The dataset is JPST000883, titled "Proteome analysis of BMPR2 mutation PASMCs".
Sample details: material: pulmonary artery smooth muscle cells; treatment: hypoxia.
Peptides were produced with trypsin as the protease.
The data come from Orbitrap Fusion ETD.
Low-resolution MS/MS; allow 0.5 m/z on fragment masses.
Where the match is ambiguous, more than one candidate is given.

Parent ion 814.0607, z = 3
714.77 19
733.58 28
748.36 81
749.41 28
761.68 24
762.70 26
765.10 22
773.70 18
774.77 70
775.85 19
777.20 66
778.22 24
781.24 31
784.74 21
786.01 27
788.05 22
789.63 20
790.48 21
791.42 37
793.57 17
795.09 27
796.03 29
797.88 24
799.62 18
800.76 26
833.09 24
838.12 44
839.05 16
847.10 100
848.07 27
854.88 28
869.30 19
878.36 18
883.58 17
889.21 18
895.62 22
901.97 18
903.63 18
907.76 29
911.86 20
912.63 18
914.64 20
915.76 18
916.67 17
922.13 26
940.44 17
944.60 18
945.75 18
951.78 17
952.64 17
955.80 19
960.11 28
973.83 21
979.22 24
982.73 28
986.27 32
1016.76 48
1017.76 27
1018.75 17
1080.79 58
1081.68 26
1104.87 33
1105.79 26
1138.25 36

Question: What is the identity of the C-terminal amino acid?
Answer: Phenylalanine, i.e. F.

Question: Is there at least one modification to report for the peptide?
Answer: No, none to report.

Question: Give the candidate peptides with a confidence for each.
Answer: GAFSNPETLDLYRDIPELQDF
Confidence: 99%

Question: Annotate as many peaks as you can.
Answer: 748.36 y6, 982.73 y16++, 790.48 b14++, 847.10 b15++, 895.62 b16++, 960.11 b17++, 1016.76 b18++, 1080.79 b19++, 1138.25 b20++, 749.41 y6 M+1

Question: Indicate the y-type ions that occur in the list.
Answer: y6 and y16.

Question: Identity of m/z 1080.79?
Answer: The ion b19++ gives the peak at m/z 1080.79; it corresponds to the first 19 residues (GAFSNPETLDLYRDIPELQ), charge 2+.

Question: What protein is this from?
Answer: Acetoacetyl-CoA synthetase (Aacs, Q9D2R0), residues 652 to 672.

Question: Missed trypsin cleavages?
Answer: Number missed: 1, directly after R13.